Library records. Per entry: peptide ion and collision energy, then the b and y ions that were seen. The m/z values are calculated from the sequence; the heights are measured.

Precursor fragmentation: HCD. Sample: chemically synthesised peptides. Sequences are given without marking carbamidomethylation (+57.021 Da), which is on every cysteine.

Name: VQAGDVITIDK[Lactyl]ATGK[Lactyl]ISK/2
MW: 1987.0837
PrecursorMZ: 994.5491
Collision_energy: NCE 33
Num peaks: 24
147.1128 14 y1
228.1343 83 b2
234.1448 22 y2
299.1714 20 b3
347.2289 15 y3
356.1928 4 b4
471.2198 34 b5
547.3450 12 y4
570.2882 21 b6
604.3665 36 y5
683.3723 6 b7
705.4141 47 y6
776.4512 31 y7
784.4199 4 b8
976.5673 35 y8
1091.5942 63 y9
1204.6783 31 y10
1212.6471 2 b11
1305.7261 100 y11
1418.8101 57 y12
1517.8785 12 y13
1632.9054 5 y14
1689.9269 13 y15
1760.9640 17 y16

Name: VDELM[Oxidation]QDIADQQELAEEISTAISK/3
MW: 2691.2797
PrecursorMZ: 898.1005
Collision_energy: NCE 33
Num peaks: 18
147.1128 30 y1
215.1026 19 b2
234.1448 46 y2
344.1452 17 b3
347.2289 19 y3
519.3137 22 y5
606.3457 36 y6
719.4298 36 y7
732.3232 15 b6
847.3502 21 b7
848.4724 33 y8
960.4343 20 b8
977.5150 42 y9
1031.4714 22 b9
1048.5521 66 y10
1118.5361 100 y20^2+
1161.6361 35 y11
1290.6787 14 y12

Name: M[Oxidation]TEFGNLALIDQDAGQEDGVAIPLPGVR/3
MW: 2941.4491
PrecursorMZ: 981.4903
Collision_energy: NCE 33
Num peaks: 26
175.1190 7 y1
249.0903 8 b2
271.1765 1 y5^2+
274.1874 1 y2
319.7029 1 y6^2+
378.1329 4 b3
428.2616 28 y4
525.2014 2 b4
541.3456 2 y5
638.3984 100 y6
696.2657 2 b6
751.4825 18 y7
809.3498 6 b7
822.5196 43 y8
880.3869 6 b8
921.5880 4 y9
978.6095 15 y10
993.4710 7 b9
1093.6365 12 y11
1106.5551 4 b10
1222.6790 10 y12
1350.7375 2 y13
1407.7590 6 y14
1478.7961 3 y15
1593.8231 1 y16
1836.9087 1 y18

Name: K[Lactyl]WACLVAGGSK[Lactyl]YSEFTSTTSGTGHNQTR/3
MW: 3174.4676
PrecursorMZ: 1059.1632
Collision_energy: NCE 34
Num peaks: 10
175.1190 100 y1
387.2027 68 b2
415.7151 68 b6^2+
458.2398 55 b3
870.4177 56 y8
957.4497 41 y9
1058.4973 62 y10
1223.0675 80 y23^2+
1246.5770 69 y12
1494.6931 41 y14

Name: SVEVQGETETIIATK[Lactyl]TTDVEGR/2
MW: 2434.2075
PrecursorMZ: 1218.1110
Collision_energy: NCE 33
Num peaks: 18
187.1077 44 b2
232.1404 17 y2
316.1503 61 b3
361.1830 18 y3
415.2187 23 b4
460.2514 36 y4
575.2784 16 y5
676.3260 10 y6
777.3737 26 y7
977.4898 24 y8
1078.5375 40 y9
1149.5746 100 y10
1262.6587 86 y11
1375.7427 32 y12
1476.7904 28 y13
1605.8330 15 y14
1706.8807 29 y15
1892.9447 14 y17

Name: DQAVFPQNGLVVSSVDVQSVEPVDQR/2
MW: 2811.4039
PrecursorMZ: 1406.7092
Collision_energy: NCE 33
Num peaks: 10
175.1190 29 y1
244.0928 92 b2
303.1775 100 y2
315.1299 97 b3
414.1983 32 b4
614.3256 86 y5
743.3682 28 y6
1156.5957 31 y10
1544.7551 33 y14
1643.8235 39 y15

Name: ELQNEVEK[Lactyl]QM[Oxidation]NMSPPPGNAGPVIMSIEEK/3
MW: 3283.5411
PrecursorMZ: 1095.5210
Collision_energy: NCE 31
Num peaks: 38
147.1128 10 y1
243.1339 1 b2
276.1554 9 y2
371.1925 14 b3
405.1980 26 y3
485.2354 2 b4
518.2820 5 y4
585.7855 4 b9^2+
605.3141 20 y5
614.2780 22 b5
713.3464 18 b6
721.3714 20 y14^2+
736.3546 8 y6
769.8978 28 y15^2+
818.4242 100 y16^2+
825.3609 15 b13^2+
842.3890 3 b7
849.4387 2 y7
873.8873 5 b14^2+
922.4137 2 b15^2+
927.4604 1 y18^2+
948.5070 3 y8
984.4819 4 y19^2+
1042.5051 1 b8
1045.5598 3 y9
1057.9996 6 y20^2+
1102.5813 19 y10
1120.5016 3 b20^2+
1170.5637 6 b9
1173.6184 23 y11
1218.5621 13 b22^2+
1286.6083 5 y23^2+
1317.5991 5 b10
1344.6827 3 y13
1431.6421 19 b11
1441.7356 15 y14
1538.7883 11 y15
1635.8411 5 y16

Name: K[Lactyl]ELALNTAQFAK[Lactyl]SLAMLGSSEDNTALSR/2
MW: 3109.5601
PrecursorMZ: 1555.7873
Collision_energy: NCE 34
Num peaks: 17
175.1190 29 y1
262.1510 21 y2
330.1660 42 b2
375.2350 14 y3
443.2500 55 b3
446.2722 16 y4
514.2871 29 b4
661.3628 67 y6
776.3897 15 y7
992.4644 15 y9
1136.5178 100 y11
1249.6019 49 y12
1259.6631 13 b11
1380.6423 36 y13
1451.6794 35 y14
1564.7635 17 y15
1651.7955 35 y16

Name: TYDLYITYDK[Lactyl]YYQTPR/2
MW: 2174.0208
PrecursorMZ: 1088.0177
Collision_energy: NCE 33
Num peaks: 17
175.1190 20 y1
265.1183 25 b2
272.1717 25 y2
373.2194 17 y3
380.1452 100 b3
493.2293 19 b4
501.2780 11 y4
656.2926 8 b5
664.3413 19 y5
827.4046 17 y6
1027.5208 44 y7
1142.5476 33 y8
1305.6110 52 y9
1406.6587 93 y10
1519.7427 57 y11
1682.8060 23 y12
1795.8901 4 y13